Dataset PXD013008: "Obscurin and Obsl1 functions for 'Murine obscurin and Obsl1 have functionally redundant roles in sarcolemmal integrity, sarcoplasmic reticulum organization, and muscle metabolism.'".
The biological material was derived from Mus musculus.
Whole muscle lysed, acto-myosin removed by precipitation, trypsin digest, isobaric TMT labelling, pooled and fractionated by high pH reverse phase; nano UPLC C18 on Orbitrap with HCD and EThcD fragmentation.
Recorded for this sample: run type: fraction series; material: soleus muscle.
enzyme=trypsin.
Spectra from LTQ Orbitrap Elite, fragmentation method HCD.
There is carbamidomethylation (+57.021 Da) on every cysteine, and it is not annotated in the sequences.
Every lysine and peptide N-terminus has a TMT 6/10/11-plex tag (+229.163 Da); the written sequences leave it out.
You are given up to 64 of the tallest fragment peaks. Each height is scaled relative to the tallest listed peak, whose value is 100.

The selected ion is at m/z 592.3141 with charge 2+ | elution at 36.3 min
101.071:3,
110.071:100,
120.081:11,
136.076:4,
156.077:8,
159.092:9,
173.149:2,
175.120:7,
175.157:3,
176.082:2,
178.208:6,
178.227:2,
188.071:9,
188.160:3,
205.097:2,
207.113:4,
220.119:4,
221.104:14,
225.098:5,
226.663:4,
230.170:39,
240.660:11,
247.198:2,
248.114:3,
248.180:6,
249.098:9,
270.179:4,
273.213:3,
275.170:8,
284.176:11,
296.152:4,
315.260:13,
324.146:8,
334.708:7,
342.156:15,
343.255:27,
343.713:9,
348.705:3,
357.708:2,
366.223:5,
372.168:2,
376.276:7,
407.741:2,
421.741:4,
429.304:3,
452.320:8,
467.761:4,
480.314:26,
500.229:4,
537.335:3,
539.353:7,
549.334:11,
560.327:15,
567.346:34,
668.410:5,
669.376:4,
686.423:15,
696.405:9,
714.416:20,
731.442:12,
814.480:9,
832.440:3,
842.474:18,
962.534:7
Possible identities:
1. LHSFQHW [confident]
Modified residues: only the fixed ones
Elemental formula: C54[13C]4H79N14[15N]O12
Calculated monoisotopic mass: 1182.6137 Da
Intensity explained: 65%
Bond coverage: 6 of 6
Precursor neutral mass: 1182.614 Da
Order not shown by the fragments: none
Labelled peaks:
101.071	immonium Q
110.071	immonium H
120.081	immonium F
159.092	immonium W
205.097	y1
225.098	int(HS)
230.170	intact tag
315.260	a1
324.146	y2-H2O
342.156	y2
343.255	b1
348.705	b4-H2O++
357.708	b4++
372.168	int(HSF)
421.741	b5++
452.320	a2
480.314	b2
500.229	int(HSFQ)
539.353	a3
549.334	b3-H2O
567.346	b3
686.423	a4
696.405	b4-H2O
714.416	b4
814.480	a5
842.474	b5